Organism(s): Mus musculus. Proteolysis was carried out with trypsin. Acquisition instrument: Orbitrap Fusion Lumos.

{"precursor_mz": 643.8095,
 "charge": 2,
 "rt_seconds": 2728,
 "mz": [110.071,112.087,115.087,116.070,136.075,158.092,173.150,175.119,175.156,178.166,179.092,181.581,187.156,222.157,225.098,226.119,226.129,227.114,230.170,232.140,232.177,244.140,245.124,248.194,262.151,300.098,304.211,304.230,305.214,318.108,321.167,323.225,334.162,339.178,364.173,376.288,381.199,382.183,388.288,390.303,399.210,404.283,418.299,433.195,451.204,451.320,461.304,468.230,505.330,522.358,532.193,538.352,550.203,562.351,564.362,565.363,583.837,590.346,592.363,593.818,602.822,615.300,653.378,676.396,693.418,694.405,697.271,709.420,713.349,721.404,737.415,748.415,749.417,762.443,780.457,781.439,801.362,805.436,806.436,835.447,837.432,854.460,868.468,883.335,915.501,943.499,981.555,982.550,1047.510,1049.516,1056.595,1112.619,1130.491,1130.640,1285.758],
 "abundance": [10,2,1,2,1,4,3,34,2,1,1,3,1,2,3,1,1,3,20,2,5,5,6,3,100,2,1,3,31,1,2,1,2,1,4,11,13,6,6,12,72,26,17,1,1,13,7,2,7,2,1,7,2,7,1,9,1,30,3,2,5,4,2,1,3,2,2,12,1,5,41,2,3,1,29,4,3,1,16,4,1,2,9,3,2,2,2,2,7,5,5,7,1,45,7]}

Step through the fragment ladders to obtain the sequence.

Precursor neutral mass is 1285.604 Da (m/z 643.8095, charge state 2+).

y ions in order from the C-terminus, measured from water plus a proton (19.018):
y1 175.119: +156.101 = R
y2 262.151: +87.032 = S
y3 399.210: +137.059 = H
y4 550.203: +150.993 = C(+47.98)
y5 697.271: +147.068 = F
y 883.335: +186.064 = tentatively W, or A + D, or E + G, order unknown
Taking the last y ion from MH+ leaves 403.28 = V with the terminal +304.21

The b series is read from the N-terminus and starts from a proton (1.007):
b1 404.283: +403.276 = V with the terminal +304.21
b2 461.304: +57.021 = G
b3 590.346: +129.042 = E
b4 737.415: +147.069 = F

Match: (+304.21)-VGEFC(+47.98)HSR, calculated mass 1285.605 Da.

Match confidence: 90%
Fragment ions:
- imm H, 110.071
- imm R-NH3, 112.087
- y1-NH3+, 158.092
- y1+, 175.119
- internal-HS, 225.098
- y2-H2O+, 244.140
- y2-NH3+, 245.124
- y2+, 262.151
- whole tag, 305.214
- a1+, 376.288
- y3-H2O+, 381.199
- y3-NH3+, 382.183
- y3+, 399.210
- b1+, 404.283
- b2+, 461.304
- y4-H2O+, 532.193
- y4+, 550.203
- a3+, 562.351
- b3+, 590.346
- y5+, 697.271
- a4+, 709.420
- b4+, 737.415
- y7+, 883.335